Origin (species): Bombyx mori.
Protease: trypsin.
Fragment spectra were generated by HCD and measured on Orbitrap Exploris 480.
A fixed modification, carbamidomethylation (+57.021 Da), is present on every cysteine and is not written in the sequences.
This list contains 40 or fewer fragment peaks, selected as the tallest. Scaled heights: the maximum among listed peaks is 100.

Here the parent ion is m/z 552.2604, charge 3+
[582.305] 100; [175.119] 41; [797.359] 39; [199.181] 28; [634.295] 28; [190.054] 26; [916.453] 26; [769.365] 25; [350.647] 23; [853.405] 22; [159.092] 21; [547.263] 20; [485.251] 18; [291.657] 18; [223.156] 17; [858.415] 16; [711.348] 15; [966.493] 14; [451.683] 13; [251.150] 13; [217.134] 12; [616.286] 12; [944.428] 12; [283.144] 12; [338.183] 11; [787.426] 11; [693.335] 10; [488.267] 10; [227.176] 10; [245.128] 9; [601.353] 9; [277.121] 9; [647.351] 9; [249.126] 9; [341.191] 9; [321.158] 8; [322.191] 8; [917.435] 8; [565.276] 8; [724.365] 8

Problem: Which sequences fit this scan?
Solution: QRFDSYFEPFYR, near certain

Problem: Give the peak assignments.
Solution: y1 175.119 | y2 338.183 | y3 485.251 | y4 582.305 | y4++ 291.657 | y5 711.348 | y6 858.415 | b4 547.263 | b5 634.295 | b6 797.359 | b7 944.428 | y2-NH3 321.158 | y4-NH3 565.276 | y4-NH3++ 283.144 | y5-H2O 693.335 | b5-H2O 616.286 | a6 769.365 | internal PF-CO 217.134 | internal PF 245.128 | internal FE-CO 249.126 | internal FE 277.121